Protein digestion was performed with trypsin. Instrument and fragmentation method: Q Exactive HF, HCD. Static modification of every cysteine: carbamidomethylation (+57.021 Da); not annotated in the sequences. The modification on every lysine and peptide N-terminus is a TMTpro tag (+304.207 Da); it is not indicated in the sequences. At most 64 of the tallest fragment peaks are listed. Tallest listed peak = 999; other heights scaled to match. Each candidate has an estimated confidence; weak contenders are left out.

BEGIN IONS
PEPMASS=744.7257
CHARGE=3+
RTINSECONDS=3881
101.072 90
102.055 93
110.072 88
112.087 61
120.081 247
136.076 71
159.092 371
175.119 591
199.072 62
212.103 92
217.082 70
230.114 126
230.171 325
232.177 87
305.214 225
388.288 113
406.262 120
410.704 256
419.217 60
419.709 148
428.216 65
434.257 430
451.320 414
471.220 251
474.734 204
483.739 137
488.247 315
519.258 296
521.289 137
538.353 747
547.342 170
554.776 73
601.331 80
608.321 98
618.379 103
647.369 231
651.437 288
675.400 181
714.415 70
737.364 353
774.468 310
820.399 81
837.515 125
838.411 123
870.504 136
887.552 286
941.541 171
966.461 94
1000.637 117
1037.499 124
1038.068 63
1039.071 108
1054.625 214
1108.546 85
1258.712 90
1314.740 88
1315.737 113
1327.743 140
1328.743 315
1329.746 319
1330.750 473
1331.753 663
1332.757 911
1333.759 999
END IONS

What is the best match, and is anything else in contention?
TDSETQAAASEWISK
How sure: 0.99
Not ruled out: n/a

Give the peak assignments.
imm(Q) (101.07); imm(E) (102.06); imm(W) (159.09); AAS-H2O internal (212.10); AAS internal (230.11); cleaved tag (305.21); b1 (406.26); y1 (451.32); b2 (521.29); y2 (538.35); b3 (608.32); y3 (651.44); b4 (737.36); b5-H2O (820.40); y4 (837.52); b5 (838.41); b7 (1037.50); b8 (1108.55)
Probably co-isolated: EIAGVIIPSER (2+), giving y1 (175.12); y4 (488.25); b2 (547.34); y5 (601.33); b3 (618.38); b4 (675.40); y6 (714.42); b5 (774.47); y8 (870.50); b6 (887.55); y9 (941.54); b7 (1000.64); y10 (1054.63)